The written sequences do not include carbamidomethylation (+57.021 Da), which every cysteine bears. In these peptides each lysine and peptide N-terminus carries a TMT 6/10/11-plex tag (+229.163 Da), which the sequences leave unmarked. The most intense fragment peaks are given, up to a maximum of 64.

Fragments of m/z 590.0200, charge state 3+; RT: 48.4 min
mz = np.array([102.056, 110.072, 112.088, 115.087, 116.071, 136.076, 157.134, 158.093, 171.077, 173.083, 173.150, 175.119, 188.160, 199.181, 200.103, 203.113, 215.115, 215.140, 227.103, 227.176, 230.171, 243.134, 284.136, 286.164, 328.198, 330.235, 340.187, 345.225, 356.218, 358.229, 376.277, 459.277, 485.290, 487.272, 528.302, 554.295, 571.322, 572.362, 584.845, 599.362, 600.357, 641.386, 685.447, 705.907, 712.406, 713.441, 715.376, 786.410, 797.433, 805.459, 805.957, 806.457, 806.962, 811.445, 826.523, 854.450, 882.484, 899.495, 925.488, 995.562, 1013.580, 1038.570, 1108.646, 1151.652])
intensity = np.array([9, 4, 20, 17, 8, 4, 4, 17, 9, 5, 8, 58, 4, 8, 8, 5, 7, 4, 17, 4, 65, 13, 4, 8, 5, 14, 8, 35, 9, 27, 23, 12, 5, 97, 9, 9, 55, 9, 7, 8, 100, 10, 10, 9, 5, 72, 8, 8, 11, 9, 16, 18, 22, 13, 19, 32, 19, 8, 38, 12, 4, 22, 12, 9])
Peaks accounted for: 175.119 is y1, 345.225 is y3, 571.322 is y5, 286.164 is y5^2+, 528.302 is y10^2+, 584.845 is y11^2+, 641.386 is y12^2+, 705.907 is y13^2+, 358.229 is b1, 487.272 is b2, 600.357 is b3, 713.441 is b4, 826.523 is b5, 599.362 is b9^2+, 712.406 is b11^2+, 158.093 is y1-17, 215.115 is y2-17, 328.198 is y3-17, 554.295 is y5-17, 797.433 is y7-17, 854.450 is y8-17, 925.488 is y9-17, 1038.570 is y10-17, 1151.652 is y11-17, 330.235 is a1, 459.277 is a2, 572.362 is a3, 685.447 is a4, 199.181 is int LL-28, 215.140 is int EL-28, 227.103 is int PE, 227.176 is int LL, 243.134 is int EL, 340.187 is int PEL, 356.218 is int ELL, 102.056 is immonium E, 112.088 is immonium R-17, 230.171 is intact tag
Possible peptides:
#1 QELLLAGSRPELGR, probability 0.90
Monoisotopic mass: 1767.0206 Da | Share of listed intensity explained: 77% | Bond coverage: 8 of 13 | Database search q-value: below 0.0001 | Species: Mus musculus | Precursor neutral mass: 1767.038 Da | Residues the ladder does not order: A6-R9, P10-E11, L12-G13

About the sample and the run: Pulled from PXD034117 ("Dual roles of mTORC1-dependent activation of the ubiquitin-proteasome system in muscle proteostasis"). Origin (species): Mus musculus. The sample: material: skeletal muscle. Proteolytic enzyme: trypsin. Data acquired on Q Exactive HF.